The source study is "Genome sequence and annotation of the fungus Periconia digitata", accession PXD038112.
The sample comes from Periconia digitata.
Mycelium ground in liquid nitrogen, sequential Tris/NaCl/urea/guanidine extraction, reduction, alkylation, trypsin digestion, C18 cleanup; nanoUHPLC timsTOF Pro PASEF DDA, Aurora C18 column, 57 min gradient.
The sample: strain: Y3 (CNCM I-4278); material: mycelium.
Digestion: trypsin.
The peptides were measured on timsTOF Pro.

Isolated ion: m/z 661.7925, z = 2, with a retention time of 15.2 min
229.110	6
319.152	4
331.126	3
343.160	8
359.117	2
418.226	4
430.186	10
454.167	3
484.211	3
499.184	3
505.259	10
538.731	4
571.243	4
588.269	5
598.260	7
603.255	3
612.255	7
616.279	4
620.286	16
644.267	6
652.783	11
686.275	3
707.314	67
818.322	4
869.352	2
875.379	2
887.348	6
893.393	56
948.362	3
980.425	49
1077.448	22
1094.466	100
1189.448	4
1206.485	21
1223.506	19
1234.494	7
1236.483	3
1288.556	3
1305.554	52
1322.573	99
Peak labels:
mz,ion
343.160,b3+
418.226,y4+
430.186,b4+
505.259,y5+
538.731,y10-H2O++
588.269,a5+
598.260,b5-H2O+
603.255,y6-NH3+
612.255,y11++
616.279,b5+
620.286,y6+
652.783,precursor-H2O++
686.275,b6-NH3+
707.314,y7+
818.322,b7+
875.379,y8-H2O+
887.348,b8-H2O+
893.393,y8+
980.425,y9+
1077.448,y10-NH3+
1094.466,y10+
1206.485,y11-NH3+
1223.506,y11+
1322.573,precursor+
Ranked matches:
#1 VENSWSDSVGDK (high)
Modifications: none
Molecular formula: C55H83N15O23
Calculated monoisotopic mass: 1321.5786 Da
Error: -6.2 ppm
Intensity explained: 83%
Bonds covered: 8 of 11
Source protein: Bleomycin hydrolase (PDIGIT_LOCUS3864, A0A9W4U6T5)
Protein positions: 516-527
Residues whose order the peaks leave open: V9-K12